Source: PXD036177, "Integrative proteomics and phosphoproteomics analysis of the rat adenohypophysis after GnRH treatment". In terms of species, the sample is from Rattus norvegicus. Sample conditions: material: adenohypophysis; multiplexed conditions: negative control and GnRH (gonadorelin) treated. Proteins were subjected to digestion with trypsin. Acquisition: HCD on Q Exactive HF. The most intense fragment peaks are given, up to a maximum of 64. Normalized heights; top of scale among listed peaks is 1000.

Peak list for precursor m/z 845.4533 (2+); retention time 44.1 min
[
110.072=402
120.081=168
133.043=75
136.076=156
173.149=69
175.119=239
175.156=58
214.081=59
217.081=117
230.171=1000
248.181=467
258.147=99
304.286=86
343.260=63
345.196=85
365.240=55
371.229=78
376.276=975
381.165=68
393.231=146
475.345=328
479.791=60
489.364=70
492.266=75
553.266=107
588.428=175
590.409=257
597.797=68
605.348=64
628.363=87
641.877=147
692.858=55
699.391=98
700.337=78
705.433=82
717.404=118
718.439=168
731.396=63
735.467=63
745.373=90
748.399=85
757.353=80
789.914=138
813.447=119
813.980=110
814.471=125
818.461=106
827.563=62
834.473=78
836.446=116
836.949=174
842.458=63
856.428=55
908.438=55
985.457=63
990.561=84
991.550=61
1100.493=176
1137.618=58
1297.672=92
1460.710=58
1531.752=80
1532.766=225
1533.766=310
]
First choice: (+229.16)-YC(+57.02)FGVEDTLK(+229.16)
Chance of being right: 99%
Modified residues: a TMT 6/10/11-plex tag on the N-terminus, carbamidomethylation on C2 and a TMT 6/10/11-plex tag on K10
Monoisotopic mass: 1688.8849 Da
Precursor mass error: +4.2 ppm
Intensity explained: 45%
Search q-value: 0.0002
Protein's organism: Rattus norvegicus
Order not fixed by the main ion series: none
Explained peaks: 376.276 y1, 489.364 y2, 590.409 y3, 705.433 y4, 834.473 y5, 990.561 y7, 1137.618 y8, 1297.672 y9, 393.231 b1, 553.266 b2, 700.337 b3, 757.353 b4, 856.428 b5, 985.457 b6, 1100.493 b7, 365.240 a1, 836.446 prec-H2O^2, 836.949 prec-NH3^2, 120.081 Imm-F, 133.043 Imm-C(cam), 136.076 Imm-Y, 230.171 tag ion